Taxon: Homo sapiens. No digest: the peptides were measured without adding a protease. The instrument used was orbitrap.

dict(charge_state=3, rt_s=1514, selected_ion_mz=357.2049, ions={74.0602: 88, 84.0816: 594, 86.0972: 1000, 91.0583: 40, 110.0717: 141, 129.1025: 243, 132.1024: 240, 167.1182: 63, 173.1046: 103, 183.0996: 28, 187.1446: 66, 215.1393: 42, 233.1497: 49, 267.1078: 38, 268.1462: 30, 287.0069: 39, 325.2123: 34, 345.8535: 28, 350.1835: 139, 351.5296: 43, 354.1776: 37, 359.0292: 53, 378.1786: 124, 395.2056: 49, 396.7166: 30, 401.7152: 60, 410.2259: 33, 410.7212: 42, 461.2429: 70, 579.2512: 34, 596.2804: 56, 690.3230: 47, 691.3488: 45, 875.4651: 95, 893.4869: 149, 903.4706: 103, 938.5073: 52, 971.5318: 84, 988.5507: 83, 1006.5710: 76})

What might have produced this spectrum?
KEHNSKLTI [99%]

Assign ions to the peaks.
132.1024 y1 | 233.1497 y2 | 395.2056 b3 | 596.2804 b5 | 938.5073 b8 | 215.1393 y2-H2O | 378.1786 b3-NH3 | 579.2512 b5-NH3 | 354.1776 b6-NH3++ | 410.2259 b7-H2O++ | 410.7212 b7-NH3++ | 461.2429 b8-NH3++ | 351.5296 precursor-NH3+++ | 267.1078 internal-EH | 74.0602 imm(T) | 84.0816 imm(K-NH3) | 86.0972 imm(L/I) | 110.0717 imm(H)

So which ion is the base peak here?
The m/z 86.0972 peak is imm(L/I), meaning the immonium ion of leucine or isoleucine.

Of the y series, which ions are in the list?
y1 and y2.

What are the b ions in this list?
b3, b5 and b8.

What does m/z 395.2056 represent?
That peak, m/z 395.2056, is b3: the first 3 residues (KEH), charge 1+.